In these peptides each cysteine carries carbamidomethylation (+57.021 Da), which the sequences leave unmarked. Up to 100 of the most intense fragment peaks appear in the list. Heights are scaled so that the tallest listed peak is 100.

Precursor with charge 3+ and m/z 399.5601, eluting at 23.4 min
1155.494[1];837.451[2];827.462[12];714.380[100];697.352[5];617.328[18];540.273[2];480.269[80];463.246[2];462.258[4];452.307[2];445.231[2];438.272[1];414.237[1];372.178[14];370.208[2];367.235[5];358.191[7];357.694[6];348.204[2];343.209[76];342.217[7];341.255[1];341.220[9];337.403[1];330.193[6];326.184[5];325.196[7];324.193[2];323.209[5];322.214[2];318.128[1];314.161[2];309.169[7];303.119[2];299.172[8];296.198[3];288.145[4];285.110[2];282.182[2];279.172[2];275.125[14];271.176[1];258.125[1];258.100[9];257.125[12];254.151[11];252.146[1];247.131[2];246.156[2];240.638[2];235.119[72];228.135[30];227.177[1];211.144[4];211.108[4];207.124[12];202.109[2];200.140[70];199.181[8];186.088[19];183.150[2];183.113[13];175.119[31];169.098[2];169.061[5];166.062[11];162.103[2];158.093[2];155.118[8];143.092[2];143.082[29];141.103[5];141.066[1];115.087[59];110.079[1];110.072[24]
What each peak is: 175.119: y1 +R; 246.156: y2 +A; 343.209: y3 +P; 480.269: y4 +H; 240.638: y4++; 617.328: y5 +H; 309.169: y5++; 714.380: y6 +P; 357.694: y6++; 827.462: y7 +L; 414.237: y7++; 143.082: b2 +AA; 257.125: b3 +N; 370.208: b4 +I; 158.093: y1-NH3; 326.184: y3-NH3; 462.258: y4-H2O; 463.246: y4-NH3; 697.352: y6-NH3; 115.087: a2; 342.217: a4; 141.103: int(PA-CO); 169.098: int(PA); 183.150: int(LP-CO); 186.088: int(AN); 199.181: int(IL-CO); 200.140: int(NI-CO); 207.124: int(PH-CO); 211.144: int(LP); 227.177: int(IL); 228.135: int(NI); 235.119: int(PH); 247.131: int(HH-CO); 275.125: int(HH); 299.172: int(ANI); 341.220: int(NIL); 348.204: int(LPH); 372.178: int(PHH); 438.272: int(NILP); 540.273: int(PHHPA); 110.072: H immonium
Top hit: AANILPHHPAR (99%)
Elemental formula: C53H85N19O13 | Theoretical neutral mass: 1195.6574 Da | Error: +0.9 ppm | Matched intensity: 85% | Bonds covered: 9 of 10 | Protein: Acid-sensing ion channel 1 (ASIC1, P78348) | Location: 510-520

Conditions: The specimen is from Homo sapiens. Fragmentation by HCD.